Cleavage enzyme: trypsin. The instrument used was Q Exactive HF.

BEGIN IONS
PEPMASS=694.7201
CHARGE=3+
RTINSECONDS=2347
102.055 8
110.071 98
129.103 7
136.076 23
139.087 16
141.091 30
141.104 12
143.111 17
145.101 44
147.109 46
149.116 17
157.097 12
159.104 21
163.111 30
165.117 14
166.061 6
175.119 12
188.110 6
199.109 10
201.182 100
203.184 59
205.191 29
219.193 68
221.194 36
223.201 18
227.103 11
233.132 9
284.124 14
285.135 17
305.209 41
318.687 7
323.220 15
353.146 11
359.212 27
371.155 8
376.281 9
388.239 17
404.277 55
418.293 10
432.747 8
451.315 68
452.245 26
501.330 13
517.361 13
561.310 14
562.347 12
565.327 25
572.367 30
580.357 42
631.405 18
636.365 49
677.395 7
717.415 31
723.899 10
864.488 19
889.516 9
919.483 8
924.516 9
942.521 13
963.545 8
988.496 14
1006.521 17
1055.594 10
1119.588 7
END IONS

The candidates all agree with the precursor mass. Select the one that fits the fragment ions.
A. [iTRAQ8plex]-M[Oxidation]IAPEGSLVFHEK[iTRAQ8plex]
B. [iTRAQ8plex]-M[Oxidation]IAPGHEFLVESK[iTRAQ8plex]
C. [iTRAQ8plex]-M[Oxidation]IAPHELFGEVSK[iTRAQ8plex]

The peptide is [iTRAQ8plex]-M[Oxidation]IAPEGSLVFHEK[iTRAQ8plex] (A). b and y ions that find a matching peak: 14 for A, 5 for B and 5 for C.

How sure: 99%
Marked peaks: H immonium 110.071, y1 451.315, b3 636.365, y2 580.357, intact tag 305.209, y3 717.415, b3-CH4SO 572.367, y3^2+ 359.212, b1 452.245, b2 565.327, y4 864.488, b7 1006.521, b7-H2O 988.496, int. PEG 284.124, b2-CH4SO 501.330, y2-H2O 562.347, b8-CH4SO 1055.594, y10^2+ 723.899, y5 963.545, int. PEGS 371.155, y4^2+ 432.747, b6 919.483, E immonium 102.055, b8 1119.588